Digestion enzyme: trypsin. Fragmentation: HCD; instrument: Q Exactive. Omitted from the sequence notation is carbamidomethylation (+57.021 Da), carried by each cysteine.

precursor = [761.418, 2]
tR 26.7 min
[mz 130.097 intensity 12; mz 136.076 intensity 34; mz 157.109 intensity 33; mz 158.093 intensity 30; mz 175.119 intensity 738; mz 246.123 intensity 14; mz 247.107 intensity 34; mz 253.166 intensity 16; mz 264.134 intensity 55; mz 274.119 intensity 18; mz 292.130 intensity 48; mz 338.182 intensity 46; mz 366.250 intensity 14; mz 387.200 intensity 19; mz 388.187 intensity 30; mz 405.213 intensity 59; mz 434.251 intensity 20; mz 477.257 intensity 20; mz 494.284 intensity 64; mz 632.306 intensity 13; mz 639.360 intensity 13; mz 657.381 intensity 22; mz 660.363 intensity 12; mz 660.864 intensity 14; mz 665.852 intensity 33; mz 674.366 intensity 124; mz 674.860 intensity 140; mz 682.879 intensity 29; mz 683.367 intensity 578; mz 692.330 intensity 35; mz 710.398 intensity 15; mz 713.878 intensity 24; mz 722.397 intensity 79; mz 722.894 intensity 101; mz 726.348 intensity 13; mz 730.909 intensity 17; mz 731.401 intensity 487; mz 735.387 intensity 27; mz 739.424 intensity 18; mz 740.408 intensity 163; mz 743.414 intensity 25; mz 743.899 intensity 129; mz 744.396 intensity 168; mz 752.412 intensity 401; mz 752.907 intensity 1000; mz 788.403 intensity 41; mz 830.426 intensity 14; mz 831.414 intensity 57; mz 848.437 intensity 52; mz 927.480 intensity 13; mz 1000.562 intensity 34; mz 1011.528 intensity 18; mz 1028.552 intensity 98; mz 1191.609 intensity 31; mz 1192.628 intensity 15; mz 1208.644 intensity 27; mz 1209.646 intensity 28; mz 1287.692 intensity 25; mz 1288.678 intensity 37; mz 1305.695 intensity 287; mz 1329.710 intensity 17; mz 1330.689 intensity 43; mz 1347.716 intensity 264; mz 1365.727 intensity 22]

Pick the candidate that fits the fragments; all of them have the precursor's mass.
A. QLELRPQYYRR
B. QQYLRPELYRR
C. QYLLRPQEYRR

Option C. Matched b and y ion counts: 6 for A, 6 for B and 9 for C.

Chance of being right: 0.99
What each peak is: parent-NH3++ 752.907 | y1 175.119 | parent-H2O++ 752.412 | b10 1347.716 | b10++ 674.366 | b8 1028.552 | y3 494.284 | b3 405.213 | y6-NH3 831.414 | a2 264.134 | y6 848.437 | b2 292.130 | b10-NH3 1330.689 | immonium Y 136.076 | a8 1000.562 | b10-NH3++ 665.852 | y1-H2O 157.109 | b9 1191.609 | y1-NH3 158.093 | b3-NH3 388.187 | y3-NH3 477.257 | b3-H2O 387.200 | b8-NH3 1011.528 | b2-H2O 274.119 | b10-H2O 1329.710 | y6-H2O 830.426